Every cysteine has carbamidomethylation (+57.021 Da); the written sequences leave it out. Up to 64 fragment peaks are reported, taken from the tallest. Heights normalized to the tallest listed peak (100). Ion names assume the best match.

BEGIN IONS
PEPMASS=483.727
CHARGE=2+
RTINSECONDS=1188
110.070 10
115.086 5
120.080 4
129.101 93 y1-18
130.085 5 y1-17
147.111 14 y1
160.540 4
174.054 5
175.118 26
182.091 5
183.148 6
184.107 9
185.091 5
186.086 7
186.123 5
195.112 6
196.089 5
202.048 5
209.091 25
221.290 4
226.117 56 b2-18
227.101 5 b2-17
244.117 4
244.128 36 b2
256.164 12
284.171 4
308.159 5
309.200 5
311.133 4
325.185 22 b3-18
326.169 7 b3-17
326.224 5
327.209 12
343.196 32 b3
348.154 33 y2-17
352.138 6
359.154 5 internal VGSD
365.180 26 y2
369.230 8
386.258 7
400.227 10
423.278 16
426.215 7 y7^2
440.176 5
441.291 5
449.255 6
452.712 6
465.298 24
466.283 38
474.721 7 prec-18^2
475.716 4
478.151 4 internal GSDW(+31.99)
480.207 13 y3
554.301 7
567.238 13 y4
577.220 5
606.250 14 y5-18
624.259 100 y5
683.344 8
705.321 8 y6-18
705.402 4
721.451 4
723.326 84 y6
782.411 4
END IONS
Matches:
1. DKVGSDW(+31.99)K, probability 90%
Elemental formula: C41H63N11O16 | Theoretical neutral mass: 965.4454 Da | Matched intensity: 62% | Protein: YD repeat-containing protein (Fjoh_1170, A5FKR2) | Observed mass: 965.439 Da | Residues whose order the peaks leave open: none

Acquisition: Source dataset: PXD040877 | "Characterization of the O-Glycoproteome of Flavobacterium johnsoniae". Sample: Flavobacterium johnsoniae UW101. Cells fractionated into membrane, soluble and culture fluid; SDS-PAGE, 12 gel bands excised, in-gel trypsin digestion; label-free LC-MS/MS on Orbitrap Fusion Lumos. Sample conditions: strain: UW101; material: soluble fraction; extract: SDS-PAGE gel bands, trypsin digest. Protease: trypsin. The instrument used was Orbitrap Fusion Lumos.